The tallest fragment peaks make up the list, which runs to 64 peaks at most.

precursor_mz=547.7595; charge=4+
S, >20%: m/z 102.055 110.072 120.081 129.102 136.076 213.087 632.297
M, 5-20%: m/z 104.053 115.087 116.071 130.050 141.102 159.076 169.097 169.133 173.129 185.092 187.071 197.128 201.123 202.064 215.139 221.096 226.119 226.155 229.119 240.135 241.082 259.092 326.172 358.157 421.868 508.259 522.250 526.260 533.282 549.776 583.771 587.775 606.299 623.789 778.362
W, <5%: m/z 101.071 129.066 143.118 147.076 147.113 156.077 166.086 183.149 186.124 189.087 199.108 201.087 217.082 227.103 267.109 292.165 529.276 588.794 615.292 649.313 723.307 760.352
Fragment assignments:
ion	m/z
immonium E	102.055
immonium M	104.053
immonium H	110.072
immonium F	120.081
immonium Y	136.076
y2	221.096
b2	292.165
PDL internal	326.172
y3	358.157
y11^3	421.868
y9^2	526.260
y10^2	583.771
y11-17^2	623.789
y11^2	632.297
b5	649.313
y6	723.307
b6-18	760.352
b6	778.362
Putative peptide: YKVEEEFPDLSKHNNHMA (confidence 0.99)
Mods: none
Chemical formula: C96H142N26O31S
Calculated mass: 2187.0055 Da
Precursor mass error: +1.5 ppm
Matched intensity: 41%
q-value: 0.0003
Source protein: creatine kinase (C7ASM1)
Measured neutral mass: 2187.009 Da

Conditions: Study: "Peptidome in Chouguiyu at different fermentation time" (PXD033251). Material from Siniperca chuatsi was analysed. Conditions of this sample: material: fermented fish (Chouguiyu); treatment: spontaneous fermentation; time: 8 days fermentation; extract: peptide extract (0.01 M HCl, ethanol deproteinised). No protease digestion was performed before the peptides were measured. Spectra from Q Exactive HF, fragmentation method HCD.